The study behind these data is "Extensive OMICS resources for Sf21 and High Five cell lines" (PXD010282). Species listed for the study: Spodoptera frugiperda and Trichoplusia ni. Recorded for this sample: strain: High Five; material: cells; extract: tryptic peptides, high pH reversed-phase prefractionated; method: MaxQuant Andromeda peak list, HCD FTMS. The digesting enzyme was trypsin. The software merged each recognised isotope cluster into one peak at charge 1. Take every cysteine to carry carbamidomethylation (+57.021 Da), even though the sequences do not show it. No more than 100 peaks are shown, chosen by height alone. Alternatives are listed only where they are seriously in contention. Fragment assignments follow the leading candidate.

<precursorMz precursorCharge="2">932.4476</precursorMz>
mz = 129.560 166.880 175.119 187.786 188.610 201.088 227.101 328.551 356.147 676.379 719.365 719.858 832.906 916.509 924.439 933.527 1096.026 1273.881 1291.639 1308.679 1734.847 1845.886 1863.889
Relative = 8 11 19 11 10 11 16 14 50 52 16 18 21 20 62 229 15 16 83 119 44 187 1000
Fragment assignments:
  175.12 y1
  201.09 b2
  356.15 int(PEE)
  676.38 y5
  719.37 y11(2+)
  916.51 y7-NH3
  1291.64 y10-NH3
  1308.68 y10
  1734.85 y14
  1863.89 prec
Candidate: EAPEEPYDTRPLYQR [90%]
Modifications: none
Formula: C82H122N22O28
Theoretical neutral mass: 1862.8799 Da
Intensity explained: 70%
Cleavages seen: 6 of 14
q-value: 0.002
Order not shown by the fragments: P3-E4, P6-R10, P11-Q14